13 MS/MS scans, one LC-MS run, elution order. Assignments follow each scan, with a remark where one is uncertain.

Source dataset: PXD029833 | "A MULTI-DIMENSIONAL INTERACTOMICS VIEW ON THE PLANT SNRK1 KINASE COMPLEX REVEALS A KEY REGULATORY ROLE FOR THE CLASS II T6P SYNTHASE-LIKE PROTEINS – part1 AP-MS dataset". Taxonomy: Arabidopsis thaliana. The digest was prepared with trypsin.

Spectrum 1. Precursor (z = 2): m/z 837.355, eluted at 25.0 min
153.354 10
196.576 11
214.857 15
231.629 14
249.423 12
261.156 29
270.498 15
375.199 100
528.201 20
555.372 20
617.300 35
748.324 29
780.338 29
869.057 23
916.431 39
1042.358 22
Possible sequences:
* GGPGGGGGNM(ox)GNQNQGGGGK - highly likely
Modifications: oxidation on M10
Calculated mass: 1672.6972 Da
Measured neutral mass: 1672.695 Da
Peaks accounted for: 261.156 y3; 375.199 y5; 617.300 y7; 780.338 y18 2+; 916.431 y10

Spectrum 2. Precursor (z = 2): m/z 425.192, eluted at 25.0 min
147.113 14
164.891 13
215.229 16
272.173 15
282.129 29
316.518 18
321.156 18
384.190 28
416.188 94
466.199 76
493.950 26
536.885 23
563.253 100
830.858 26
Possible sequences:
* QGTPGM(ox)DK - highly likely
Modifications: oxidation on M6
Calculated mass: 848.3698 Da
Measured neutral mass: 848.369 Da
Peaks accounted for: 147.113 y1; 282.129 y5 2+; 384.190 b4; 416.188 precursor-H2O 2+; 466.199 y4; 563.253 y5

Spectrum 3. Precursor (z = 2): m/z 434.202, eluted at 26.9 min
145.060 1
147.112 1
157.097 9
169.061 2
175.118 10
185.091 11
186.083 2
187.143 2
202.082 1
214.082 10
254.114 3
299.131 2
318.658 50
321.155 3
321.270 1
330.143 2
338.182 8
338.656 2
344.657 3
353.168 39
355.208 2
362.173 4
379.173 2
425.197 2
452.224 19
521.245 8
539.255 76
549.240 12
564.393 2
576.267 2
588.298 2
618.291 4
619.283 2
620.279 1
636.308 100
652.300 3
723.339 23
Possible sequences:
* GSSPSNYR - almost certain
Modifications: none
Calculated mass: 866.3882 Da
Measured neutral mass: 866.389 Da
Peaks accounted for: 145.060 b2; 157.097 SP-CO internal; 175.118 y1; 185.091 SP internal; 202.082 SN internal; 214.082 b3-H2O; 318.658 y5 2+; 321.155 y2-NH3; 338.182 y2; 353.168 y6-H2O 2+; 362.173 y6 2+; 425.197 precursor-H2O 2+; 452.224 y3; 521.245 y4-H2O; 539.255 y4; 618.291 y5-H2O; 619.283 y5-NH3; 636.308 y5; 723.339 y6

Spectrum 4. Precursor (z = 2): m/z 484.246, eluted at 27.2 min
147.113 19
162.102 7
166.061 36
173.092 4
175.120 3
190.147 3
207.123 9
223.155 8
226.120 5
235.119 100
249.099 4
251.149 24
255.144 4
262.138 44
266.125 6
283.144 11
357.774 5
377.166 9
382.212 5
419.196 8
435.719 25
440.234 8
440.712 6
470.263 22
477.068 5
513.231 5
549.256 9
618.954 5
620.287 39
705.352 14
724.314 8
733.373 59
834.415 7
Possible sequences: none found
Measured neutral mass: 966.477 Da

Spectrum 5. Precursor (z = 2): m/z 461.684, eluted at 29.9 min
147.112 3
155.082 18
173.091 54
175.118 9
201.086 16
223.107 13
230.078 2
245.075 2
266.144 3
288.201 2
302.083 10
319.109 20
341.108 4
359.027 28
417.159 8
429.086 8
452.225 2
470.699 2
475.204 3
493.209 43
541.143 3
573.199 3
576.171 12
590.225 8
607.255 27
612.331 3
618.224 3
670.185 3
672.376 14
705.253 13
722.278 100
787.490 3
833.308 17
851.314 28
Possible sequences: unidentified
Measured neutral mass: 921.353 Da

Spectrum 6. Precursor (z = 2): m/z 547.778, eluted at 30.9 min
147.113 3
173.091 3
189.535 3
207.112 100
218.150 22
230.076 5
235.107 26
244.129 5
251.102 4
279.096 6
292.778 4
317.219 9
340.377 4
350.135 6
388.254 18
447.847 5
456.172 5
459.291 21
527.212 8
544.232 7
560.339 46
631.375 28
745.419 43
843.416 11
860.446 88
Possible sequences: no reliable match
Measured neutral mass: 1093.541 Da

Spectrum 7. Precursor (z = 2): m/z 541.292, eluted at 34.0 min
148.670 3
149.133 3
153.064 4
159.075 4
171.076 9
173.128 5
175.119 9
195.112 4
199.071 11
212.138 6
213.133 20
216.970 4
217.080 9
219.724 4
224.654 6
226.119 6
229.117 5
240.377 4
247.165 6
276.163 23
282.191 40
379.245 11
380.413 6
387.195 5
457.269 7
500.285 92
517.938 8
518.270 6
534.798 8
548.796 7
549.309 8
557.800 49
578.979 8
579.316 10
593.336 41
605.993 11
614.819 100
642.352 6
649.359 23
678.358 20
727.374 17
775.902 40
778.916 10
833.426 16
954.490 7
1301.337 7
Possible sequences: unidentified
Measured neutral mass: 1080.569 Da

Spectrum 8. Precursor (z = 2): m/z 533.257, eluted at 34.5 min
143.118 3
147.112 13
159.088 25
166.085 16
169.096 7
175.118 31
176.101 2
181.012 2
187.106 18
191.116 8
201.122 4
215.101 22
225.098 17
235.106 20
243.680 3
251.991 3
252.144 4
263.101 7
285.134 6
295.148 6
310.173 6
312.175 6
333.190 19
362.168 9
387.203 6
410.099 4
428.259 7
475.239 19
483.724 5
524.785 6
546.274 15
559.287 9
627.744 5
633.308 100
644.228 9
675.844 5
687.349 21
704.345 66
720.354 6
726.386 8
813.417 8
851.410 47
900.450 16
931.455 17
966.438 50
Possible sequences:
* VDFASAYHR - almost certain
Modifications: none
Calculated mass: 1064.5039 Da
Measured neutral mass: 1064.499 Da
Peaks accounted for: 175.118 y1; 187.106 a2; 215.101 b2; 235.106 AY internal; 263.101 DF internal; 295.148 y2-NH3; 312.175 y2; 362.168 b3; 475.239 y3; 483.724 y8 2+; 546.274 y4; 633.308 y5; 704.345 y6; 851.410 y7; 966.438 y8

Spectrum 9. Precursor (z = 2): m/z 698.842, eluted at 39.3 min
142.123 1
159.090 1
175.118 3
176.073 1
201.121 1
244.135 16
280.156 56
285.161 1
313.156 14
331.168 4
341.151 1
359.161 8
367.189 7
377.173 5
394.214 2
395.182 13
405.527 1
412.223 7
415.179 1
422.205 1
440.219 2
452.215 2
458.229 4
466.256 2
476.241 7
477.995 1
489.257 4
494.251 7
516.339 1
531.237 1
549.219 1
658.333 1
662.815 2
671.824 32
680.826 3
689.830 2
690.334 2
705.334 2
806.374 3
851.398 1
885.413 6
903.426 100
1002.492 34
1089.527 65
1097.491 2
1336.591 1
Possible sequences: no confident match
Measured neutral mass: 1395.669 Da

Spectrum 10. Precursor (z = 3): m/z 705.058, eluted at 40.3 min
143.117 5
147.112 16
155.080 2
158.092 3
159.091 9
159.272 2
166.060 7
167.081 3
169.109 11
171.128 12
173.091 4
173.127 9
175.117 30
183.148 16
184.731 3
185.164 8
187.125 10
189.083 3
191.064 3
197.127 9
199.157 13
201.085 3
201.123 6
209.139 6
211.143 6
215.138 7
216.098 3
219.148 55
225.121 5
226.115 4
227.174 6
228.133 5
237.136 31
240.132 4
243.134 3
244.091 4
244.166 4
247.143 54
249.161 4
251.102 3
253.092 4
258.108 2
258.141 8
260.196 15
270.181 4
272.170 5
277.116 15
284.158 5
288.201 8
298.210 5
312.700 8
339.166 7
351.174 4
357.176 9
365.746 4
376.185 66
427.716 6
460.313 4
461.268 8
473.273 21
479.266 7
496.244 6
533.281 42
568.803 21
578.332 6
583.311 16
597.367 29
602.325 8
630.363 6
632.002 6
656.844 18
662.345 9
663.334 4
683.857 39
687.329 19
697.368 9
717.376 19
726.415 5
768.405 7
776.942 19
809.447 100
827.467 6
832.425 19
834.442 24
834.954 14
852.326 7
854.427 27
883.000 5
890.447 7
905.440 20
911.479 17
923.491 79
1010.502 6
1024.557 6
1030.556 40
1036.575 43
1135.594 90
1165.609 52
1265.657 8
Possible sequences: unidentified
Measured neutral mass: 2112.152 Da

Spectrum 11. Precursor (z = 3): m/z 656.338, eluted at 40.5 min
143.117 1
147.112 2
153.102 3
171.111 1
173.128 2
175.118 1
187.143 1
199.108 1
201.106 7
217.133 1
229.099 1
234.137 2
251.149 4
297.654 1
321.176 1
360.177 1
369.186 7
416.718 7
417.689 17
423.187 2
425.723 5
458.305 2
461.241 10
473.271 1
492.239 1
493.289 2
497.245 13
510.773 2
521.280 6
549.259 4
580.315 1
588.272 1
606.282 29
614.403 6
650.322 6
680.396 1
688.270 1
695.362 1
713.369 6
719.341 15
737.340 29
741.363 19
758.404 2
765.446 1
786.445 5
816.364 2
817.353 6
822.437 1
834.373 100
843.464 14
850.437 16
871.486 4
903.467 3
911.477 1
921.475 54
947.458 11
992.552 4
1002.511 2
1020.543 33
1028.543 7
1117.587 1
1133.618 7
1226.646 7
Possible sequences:
* LHGNVESIAVLPMGGGNSSK - almost certain
Modifications: none
Calculated mass: 1965.9942 Da
Measured neutral mass: 1965.992 Da
Peaks accounted for: 143.117 AV-CO internal; 147.112 y1; 171.111 AV internal; 201.106 PM-CO internal; 229.099 PM internal; 251.149 b2; 321.176 y3; 360.177 b7-H2O 2+; 416.718 b8-H2O 2+; 417.689 y9 2+; 425.723 b8 2+; 461.241 b9 2+; 492.239 y5; 493.289 a5; 510.773 b10 2+; 521.280 b5; 549.259 y6; 588.272 y7-H2O; 606.282 y7; 650.322 b6; 719.341 b7-H2O; 816.364 y9-H2O; 817.353 y9-NH3; 822.437 a8; 834.373 y9; 850.437 b8; 903.467 b9-H2O; 921.475 b9; 947.458 y10; 992.552 a10; 1020.543 b10; 1133.618 b11

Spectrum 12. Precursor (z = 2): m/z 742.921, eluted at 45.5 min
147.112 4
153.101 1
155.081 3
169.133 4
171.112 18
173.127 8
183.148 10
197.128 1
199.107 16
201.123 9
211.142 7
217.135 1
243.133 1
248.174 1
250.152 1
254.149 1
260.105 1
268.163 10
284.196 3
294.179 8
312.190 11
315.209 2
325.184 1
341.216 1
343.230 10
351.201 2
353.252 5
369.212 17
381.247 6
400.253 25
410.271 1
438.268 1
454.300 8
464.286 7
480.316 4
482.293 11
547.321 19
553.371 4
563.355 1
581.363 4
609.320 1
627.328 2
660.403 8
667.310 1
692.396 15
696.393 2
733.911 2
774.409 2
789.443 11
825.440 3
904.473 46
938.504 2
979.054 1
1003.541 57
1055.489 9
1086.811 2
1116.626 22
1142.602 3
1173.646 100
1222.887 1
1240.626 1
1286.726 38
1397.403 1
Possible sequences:
* TPLGLVDEIFGPVK - almost certain
Modifications: none
Calculated mass: 1483.8286 Da
Measured neutral mass: 1483.827 Da
Peaks accounted for: 147.112 y1; 155.081 GP internal; 169.133 PV-CO internal; 171.112 a2; 183.148 PL-CO internal; 197.128 PV internal; 199.107 b2; 211.142 PL internal; 243.133 EI internal; 254.149 GPV internal; 268.163 PLG internal; 284.196 a3; 294.179 b3-H2O; 312.190 b3; 341.216 a4; 343.230 y3; 351.201 b4-H2O; 369.212 b4; 381.247 PLGL internal; 400.253 y4; 454.300 a5; 464.286 b5-H2O; 480.316 PLGLV internal; 482.293 b5; 547.321 y5; 553.371 a6; 563.355 b6-H2O; 581.363 b6; 660.403 y6; 692.396 y13 2+; 696.393 b7; 733.911 precursor-H2O 2+; 789.443 y7; 904.473 y8; 1003.541 y9; 1116.626 y10; 1142.602 b11; 1173.646 y11; 1286.726 y12

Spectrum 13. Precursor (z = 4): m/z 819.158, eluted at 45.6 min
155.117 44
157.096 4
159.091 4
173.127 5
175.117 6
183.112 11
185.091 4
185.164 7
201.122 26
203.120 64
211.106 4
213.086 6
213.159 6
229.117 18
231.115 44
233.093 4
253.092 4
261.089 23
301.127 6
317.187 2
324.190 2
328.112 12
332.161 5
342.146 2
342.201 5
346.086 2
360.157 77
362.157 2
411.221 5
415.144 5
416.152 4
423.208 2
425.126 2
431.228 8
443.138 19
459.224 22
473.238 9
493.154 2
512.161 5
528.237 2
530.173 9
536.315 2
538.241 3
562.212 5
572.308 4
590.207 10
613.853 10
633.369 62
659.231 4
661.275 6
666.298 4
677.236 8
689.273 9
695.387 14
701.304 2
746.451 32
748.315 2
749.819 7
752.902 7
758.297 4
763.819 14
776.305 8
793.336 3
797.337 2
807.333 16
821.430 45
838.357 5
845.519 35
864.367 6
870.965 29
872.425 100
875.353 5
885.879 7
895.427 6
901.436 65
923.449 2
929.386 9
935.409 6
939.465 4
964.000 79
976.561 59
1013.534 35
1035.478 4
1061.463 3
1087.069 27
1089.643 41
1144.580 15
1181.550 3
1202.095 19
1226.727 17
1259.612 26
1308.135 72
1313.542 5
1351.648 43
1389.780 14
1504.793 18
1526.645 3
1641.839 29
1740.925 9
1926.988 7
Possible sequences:
* VMEVISPDDDFVWVHDYHLMVLPTFLR - almost certain
Modifications: none
Calculated mass: 3272.6039 Da
Protein match: Alpha,alpha-trehalose-phosphate synthase [UDP-forming] 5 (TPS5, O23617)
Protein positions: 191-217
Measured neutral mass: 3272.603 Da
Peaks accounted for: 157.096 SP-CO internal; 159.091 imm W; 173.127 IS-CO internal; 175.117 y1; 183.112 IS-H2O internal; 185.091 SP internal; 185.164 VI-CO internal; 201.122 IS internal; 203.120 a2; 211.106 EV-H2O internal; 213.086 PD internal; 213.159 VI internal; 229.117 EV internal; 231.115 b2; 233.093 ME-CO internal; 253.092 HD internal; 261.089 ME internal; 301.127 YH internal; 317.187 y5 2+; 324.190 EVI-H2O internal; 328.112 PDD internal; 332.161 a3; 342.146 b3-H2O; 342.201 EVI internal; 346.086 DDD internal; 360.157 b3; 415.144 SPDD internal; 416.152 HDY internal; 431.228 a4; 443.138 PDDD internal; 459.224 b4; 473.238 MEVI internal; 493.154 DDDF internal; 536.315 y4; 538.241 WVHD internal; 572.308 b5; 590.207 PDDDF internal; 613.853 y10 2+; 633.369 y5; 689.273 PDDDFV internal; 695.387 y11 2+; 746.451 y6; 752.902 y12 2+; 821.430 y13 2+; 845.519 y7; 870.965 y14 2+; 872.425 y21 3+; 901.436 y22 3+; 964.000 y15 2+; 976.561 y8; 1013.534 y16 2+; 1087.069 y17 2+; 1089.643 y9; 1144.580 y18 2+; 1202.095 y19 2+; 1259.612 y20 2+; 1308.135 y21 2+; 1351.648 y22 2+; 1504.793 y12; 1641.839 y13; 1740.925 y14; 1926.988 y15